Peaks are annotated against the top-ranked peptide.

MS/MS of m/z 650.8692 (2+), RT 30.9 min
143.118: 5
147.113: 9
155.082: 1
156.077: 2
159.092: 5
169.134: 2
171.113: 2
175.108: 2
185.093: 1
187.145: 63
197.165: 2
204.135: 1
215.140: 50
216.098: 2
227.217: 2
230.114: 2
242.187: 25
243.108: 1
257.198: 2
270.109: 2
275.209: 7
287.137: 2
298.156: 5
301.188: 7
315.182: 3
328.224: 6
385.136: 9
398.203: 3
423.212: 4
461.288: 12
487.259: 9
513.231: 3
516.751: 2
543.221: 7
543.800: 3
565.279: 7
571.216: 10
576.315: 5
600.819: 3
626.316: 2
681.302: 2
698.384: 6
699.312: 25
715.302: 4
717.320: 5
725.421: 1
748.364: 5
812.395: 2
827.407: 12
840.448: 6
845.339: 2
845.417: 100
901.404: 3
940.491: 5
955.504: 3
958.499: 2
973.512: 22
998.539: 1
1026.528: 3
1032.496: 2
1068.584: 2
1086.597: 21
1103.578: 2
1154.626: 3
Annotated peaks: 845.417 -> y7+, 187.145 -> a2+, 215.140 -> b2+, 699.312 -> internal-PGDDWK, 242.187 -> internal-IK, 973.512 -> y8+, 1086.597 -> y9+, 827.407 -> y7-H2O+, 461.288 -> y3+, 571.216 -> internal-PGDDW, 147.113 -> y1+, 487.259 -> y8++, 385.136 -> internal-PGDD, 275.209 -> y2+, 840.448 -> b8+, 328.224 -> b3+, 576.315 -> y4+, 748.364 -> y6+, 159.092 -> imm(W), 423.212 -> y7++, 1026.528 -> b9+, 955.504 -> y8-H2O+, 315.182 -> internal-WK, 398.203 -> internal-KPGD, 543.800 -> y9++, 1154.626 -> b10+, 270.109 -> internal-PGD, 257.198 -> y2-H2O+, 1068.584 -> y9-H2O+, 725.421 -> b7+, 998.539 -> a9+, 155.082 -> internal-PG
Best candidate: TIIKPGDDWKK
Chance of being right: 0.99
Mods: none
Molecular formula: C60H97N15O17
Calculated monoisotopic mass: 1299.7187 Da
Precursor error: +4.0 ppm
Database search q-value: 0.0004
Protein match: Probable ATP-dependent RNA helicase DDX6 (ddx6, A0AC58HUN9)
Organism: Danio rerio
Specificity: one end was not made by the enzyme
Stretches of unproven order: T1-I2, G6-D7

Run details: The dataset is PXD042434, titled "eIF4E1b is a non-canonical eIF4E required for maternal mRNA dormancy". Biological source: Danio rerio. Peptides were generated by digestion with trypsin. Frag. method: HCD.